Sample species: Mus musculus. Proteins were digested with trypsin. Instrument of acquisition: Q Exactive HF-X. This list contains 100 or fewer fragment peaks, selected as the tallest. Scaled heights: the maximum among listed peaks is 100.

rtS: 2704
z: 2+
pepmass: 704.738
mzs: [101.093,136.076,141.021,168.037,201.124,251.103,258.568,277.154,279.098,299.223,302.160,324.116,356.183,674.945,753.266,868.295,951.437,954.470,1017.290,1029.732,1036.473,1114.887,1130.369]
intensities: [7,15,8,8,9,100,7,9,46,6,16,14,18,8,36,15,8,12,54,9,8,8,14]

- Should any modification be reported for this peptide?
  Yes; methylthio (MMTS) blocking on C4 and methylthio (MMTS) blocking on C10.

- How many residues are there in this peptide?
  It contains 11 residues.

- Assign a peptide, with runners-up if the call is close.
  DYLC[Methylthio]DGQEDC[Methylthio]R
Confidence: secure, 99%
Runners-up: n/a

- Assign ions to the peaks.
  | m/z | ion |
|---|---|
| 324.116 | y2 |
| 753.266 | y6 |
| 868.295 | y7 |
| 1017.290 | y8 |
| 1130.369 | y9 |
| 279.098 | b2 |
| 251.103 | a2 |
| 277.154 | internal-YL |
| 136.076 | imm(Y) |

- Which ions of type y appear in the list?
  y2, y6, y7, y8 and y9.

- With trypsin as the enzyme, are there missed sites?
  There are none.

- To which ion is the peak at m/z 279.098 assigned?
  The annotation at m/z 279.098 is b2, which stands for the first 2 residues (DY), charge 1+.

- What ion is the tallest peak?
  m/z 251.103: a2, the first 2 residues (DY), charge 1+, minus CO.